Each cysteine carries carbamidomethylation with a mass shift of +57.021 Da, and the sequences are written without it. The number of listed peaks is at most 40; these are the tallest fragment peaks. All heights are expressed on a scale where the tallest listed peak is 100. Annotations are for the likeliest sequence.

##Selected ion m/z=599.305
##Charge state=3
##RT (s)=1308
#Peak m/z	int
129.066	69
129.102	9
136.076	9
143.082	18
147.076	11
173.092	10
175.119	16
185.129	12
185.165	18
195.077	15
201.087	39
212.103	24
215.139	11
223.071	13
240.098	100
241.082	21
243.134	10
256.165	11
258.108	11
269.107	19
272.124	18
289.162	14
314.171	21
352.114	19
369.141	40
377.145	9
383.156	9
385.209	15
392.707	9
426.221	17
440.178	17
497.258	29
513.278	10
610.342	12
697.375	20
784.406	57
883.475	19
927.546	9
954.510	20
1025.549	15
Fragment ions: 175.119 y(1) +R, 289.162 y(2) +N, 426.221 y(3) +H, 497.258 y(4) +A, 610.342 y(5) +I, 697.375 y(6) +S, 784.406 y(7) +S, 392.707 y(7)²⁺, 883.475 y(8) +V, 954.510 y(9) +A, 1025.549 y(10) +A, 513.278 y(10)²⁺, 258.108 b(2) +EQ, 240.098 b(2)-H2O, 241.082 b(2)-NH3, 369.141 b(3)-H2O, 440.178 b(4)-H2O, 143.082 int(AA), 173.092 int(EA-CO), 185.129 int(LA), 201.087 int(EA), 215.139 int(EL-CO), 243.134 int(EL), 256.165 int(LAA), 272.124 int(EAA), 314.171 int(AEL), 385.209 int(AAEL)
Assignment: EQEAAELAAVSSIAHNR
Certainty: almost certain
Monoisotopic mass: 1794.8860 Da; Share of listed intensity explained: 72%; Bonds covered: 11 of 16; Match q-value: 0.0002; Protein's organism: Vibrio anguillarum

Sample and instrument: The sample was obtained from Vibrio anguillarum. The study examines how the fish pathogen Vibrio anguillarum adapts its proteome to conditions mimicking vibriosis: growth phase, oxidative stress, iron limitation and exposure to salmon serum (complement). Cell pellets and secretomes were profiled by label-free proteomics. Enzyme used for proteolysis: trypsin. Acquisition: HCD on Q Exactive.